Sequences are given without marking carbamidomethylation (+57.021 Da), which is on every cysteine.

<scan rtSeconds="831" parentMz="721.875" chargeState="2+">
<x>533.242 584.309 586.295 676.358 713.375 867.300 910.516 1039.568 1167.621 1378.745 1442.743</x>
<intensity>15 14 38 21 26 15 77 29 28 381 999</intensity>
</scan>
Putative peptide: M(ox)KQEPVKPQEGR (confidence 90%)
Elemental formula: C60H103N19O20S; Explained intensity: 75%; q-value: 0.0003; From protein: Ras-like GTP-binding protein Rho1 (Rho1, P48148); Position in protein: 134-145; Observed mass: 1441.735 Da; Order not fixed by the main ion series: M1-K2, P5-K7, P8-R12
Peak assignments:
586.295 y5
910.516 y8
1039.568 y9
1167.621 y10
584.309 y10++
533.242 b4
713.375 prec-NH3++
1442.743 prec

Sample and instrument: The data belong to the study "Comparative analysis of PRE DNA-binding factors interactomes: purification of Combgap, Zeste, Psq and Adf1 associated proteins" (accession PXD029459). The sample originates from Drosophila melanogaster. S2 nuclear extract immunoprecipitated with antibody-coupled protein A Sepharose, SDS elution, TCA precipitation, SDC reduction/alkylation, trypsin digestion, SDB-RPS StageTip cleanup; nanoLC C18 reverse phase, Orbitrap Fusion Lumos, DDA with HCD. Sample conditions: strain: S2 cells; material: nuclear extract; extract: immunoprecipitation eluate. enzyme=trypsin. Measured on Orbitrap Fusion Lumos.